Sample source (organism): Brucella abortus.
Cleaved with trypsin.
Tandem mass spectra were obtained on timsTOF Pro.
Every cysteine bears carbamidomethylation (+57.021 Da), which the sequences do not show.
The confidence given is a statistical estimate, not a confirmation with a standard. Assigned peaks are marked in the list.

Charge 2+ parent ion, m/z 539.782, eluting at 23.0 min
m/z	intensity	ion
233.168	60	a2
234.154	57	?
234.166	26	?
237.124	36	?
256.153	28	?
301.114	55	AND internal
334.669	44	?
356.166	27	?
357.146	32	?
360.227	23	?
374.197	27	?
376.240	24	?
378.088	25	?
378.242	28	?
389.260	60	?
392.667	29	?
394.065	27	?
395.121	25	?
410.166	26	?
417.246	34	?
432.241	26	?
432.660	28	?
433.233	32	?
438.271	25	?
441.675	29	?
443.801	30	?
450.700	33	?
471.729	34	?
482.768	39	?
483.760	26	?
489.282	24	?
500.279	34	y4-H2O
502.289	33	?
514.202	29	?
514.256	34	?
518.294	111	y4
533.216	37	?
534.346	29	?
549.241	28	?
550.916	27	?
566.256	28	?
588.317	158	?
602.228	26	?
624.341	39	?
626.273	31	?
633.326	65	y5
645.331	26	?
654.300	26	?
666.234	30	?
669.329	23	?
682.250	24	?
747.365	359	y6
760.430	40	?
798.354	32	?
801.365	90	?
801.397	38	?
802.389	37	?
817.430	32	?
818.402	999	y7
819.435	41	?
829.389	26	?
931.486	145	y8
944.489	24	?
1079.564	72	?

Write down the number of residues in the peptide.
Number of residues: 9.

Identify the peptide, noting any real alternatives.
FIANDETLR
Confidence: very high
Other candidates: none close

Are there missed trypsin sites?
Missed sites: 0.

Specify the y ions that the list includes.
y4, y5, y6, y7 and y8.

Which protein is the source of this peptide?
Uncharacterized protein BruAb1_0363 (BruAb1_0363, Q57F22), residues 40 to 48.

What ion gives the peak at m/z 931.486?
m/z: 931.486 | Ion: y8 | Description: the last 8 residues (IANDETLR), charge 1+